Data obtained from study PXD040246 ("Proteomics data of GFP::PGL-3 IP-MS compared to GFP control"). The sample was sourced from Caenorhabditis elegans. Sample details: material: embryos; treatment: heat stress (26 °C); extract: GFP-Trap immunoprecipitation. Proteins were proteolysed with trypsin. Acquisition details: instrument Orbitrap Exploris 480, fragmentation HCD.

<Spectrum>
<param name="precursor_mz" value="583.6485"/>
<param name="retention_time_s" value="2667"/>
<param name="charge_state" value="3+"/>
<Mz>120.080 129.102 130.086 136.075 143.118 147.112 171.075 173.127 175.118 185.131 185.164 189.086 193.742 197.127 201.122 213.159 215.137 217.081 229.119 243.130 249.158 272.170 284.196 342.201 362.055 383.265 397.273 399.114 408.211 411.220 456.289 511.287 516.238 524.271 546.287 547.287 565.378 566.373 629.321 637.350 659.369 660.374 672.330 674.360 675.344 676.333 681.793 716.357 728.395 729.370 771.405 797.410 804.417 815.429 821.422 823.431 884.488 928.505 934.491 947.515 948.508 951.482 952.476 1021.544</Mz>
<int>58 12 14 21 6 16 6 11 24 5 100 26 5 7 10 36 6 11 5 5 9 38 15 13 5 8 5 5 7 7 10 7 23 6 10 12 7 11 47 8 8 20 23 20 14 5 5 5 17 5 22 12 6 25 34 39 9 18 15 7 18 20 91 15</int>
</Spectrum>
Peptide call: TREEIVSLFYNHIK [99%]
PTMs: none
Formula: C80H125N21O23
Error: -1.2 ppm
Share of listed intensity explained: 34%
Cleavages seen: 7 of 13
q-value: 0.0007
Protein's organism: Caenorhabditis elegans
Observed mass: 1747.924 Da
Residues the ladder does not order: T1-E4, Y10-I13
Labelled peaks: y1 147.11 | y5 674.36 | y6 821.42 | y6(2+) 411.22 | y8 1021.54 | y8(2+) 511.29 | b4 516.24 | b5 629.32 | b6 728.40 | b7 815.43 | b7(2+) 408.21 | b8 928.51 | y1-H2O 129.10 | y1-NH3 130.09 | y6-NH3 804.42 | b7-H2O 797.41 | int EIV 342.20 | imm. F 120.08 | imm. Y 136.08